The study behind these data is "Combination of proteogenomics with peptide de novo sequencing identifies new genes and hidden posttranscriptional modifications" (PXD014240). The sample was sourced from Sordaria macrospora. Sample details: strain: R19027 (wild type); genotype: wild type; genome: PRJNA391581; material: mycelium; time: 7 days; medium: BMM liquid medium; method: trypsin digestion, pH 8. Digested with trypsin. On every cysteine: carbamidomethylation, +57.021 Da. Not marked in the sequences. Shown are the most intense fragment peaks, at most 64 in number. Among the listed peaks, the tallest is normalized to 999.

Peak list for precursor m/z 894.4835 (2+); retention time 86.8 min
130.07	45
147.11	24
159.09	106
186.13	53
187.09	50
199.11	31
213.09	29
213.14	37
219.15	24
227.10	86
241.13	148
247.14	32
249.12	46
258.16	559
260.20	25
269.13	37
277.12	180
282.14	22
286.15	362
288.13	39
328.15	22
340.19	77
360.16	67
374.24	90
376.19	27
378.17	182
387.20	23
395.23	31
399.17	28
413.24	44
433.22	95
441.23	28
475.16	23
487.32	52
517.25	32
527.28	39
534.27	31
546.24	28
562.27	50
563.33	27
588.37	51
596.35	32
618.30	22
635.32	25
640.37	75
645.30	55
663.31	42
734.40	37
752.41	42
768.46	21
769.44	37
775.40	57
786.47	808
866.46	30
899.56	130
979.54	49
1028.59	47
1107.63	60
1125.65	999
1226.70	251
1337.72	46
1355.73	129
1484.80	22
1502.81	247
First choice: WVFETPEIPTTINLK
Reliability: 0.99
Calculated monoisotopic mass: 1786.9505 Da
Precursor error: +1.1 ppm
Share of listed intensity explained: 84%
Bond coverage: 12 of 14
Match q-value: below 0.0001
Organism: Sordaria macrospora
Order taken from the database: W1-V2, P9-T10
Fragment assignments: y1 (147.11) | imm(W) (159.09) | internal TP (199.11) | internal VF-CO (219.15) | internal PE (227.10) | internal VF (247.14) | internal FE-CO (249.12) | a2 (258.16) | y2 (260.20) | internal FE (277.12) | b2 (286.15) | internal ETP (328.15) | internal PEI (340.19) | internal FET-H2O (360.16) | y3 (374.24) | internal VFE (376.19) | internal FET (378.17) | internal IPTT (413.24) | b3 (433.22) | internal TPEI (441.23) | y4 (487.32) | internal PTTIN (527.28) | b4 (562.27) | y10 2+ (563.33) | y5 (588.37) | a5 (635.32) | internal PTTINL (640.37) | b5-H2O (645.30) | b5 (663.31) | y7-H2O (768.46) | y7-NH3 (769.44) | y7 (786.47) | y8 (899.56) | y9 (1028.59) | y10 (1125.65) | y11 (1226.70) | y12-H2O (1337.72) | y12 (1355.73) | y13-H2O (1484.80) | y13 (1502.81)